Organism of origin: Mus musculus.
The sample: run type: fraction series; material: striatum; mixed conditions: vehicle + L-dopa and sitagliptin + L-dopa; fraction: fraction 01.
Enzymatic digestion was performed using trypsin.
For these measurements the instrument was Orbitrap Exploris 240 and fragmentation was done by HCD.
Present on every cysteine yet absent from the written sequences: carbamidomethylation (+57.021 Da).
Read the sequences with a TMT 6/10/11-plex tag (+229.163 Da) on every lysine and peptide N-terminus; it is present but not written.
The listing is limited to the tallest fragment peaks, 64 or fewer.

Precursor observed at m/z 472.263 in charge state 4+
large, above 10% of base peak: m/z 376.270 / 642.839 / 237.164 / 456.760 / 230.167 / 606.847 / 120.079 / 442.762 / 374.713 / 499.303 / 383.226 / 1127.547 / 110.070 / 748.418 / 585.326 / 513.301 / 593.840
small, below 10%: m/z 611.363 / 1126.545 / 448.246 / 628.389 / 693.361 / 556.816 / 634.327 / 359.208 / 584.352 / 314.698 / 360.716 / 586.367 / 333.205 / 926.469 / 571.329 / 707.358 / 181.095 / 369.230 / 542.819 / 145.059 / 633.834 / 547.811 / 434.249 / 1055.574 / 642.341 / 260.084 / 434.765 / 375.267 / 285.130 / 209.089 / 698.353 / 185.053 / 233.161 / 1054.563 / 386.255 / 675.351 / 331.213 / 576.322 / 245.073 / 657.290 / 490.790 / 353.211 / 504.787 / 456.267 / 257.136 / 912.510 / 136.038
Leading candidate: ELRHFISGDEPK - near certain
PTMs: only the fixed ones; Calculated mass: 1885.0463 Da; Intensity explained: 73%; Bond coverage: 10 of 11; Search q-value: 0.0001; Order not shown by the fragments: L2-R3
Annotation:
immonium H 110.07
immonium F 120.08
SG internal 145.06
tag ion 230.17
y2(2+) 237.16
DE internal 245.07
HF-CO internal 257.14
SGD internal 260.08
HF internal 285.13
b3(2+) 314.70
a1 331.21
b1 359.21
b4-NH3(2+) 374.71
y1 376.27
b4(2+) 383.23
b5-NH3(2+) 448.25
b5(2+) 456.76
b6-NH3(2+) 504.79
b6(2+) 513.30
b7-H2O(2+) 547.81
b7(2+) 556.82
b8-H2O(2+) 576.32
y3-H2O 584.35
b8(2+) 585.33
b3-NH3 611.36
b3 628.39
b9-H2O(2+) 633.83
b9-NH3(2+) 634.33
b9(2+) 642.84
b10-H2O(2+) 698.35
b10(2+) 707.36
b4-NH3 748.42
b5 912.51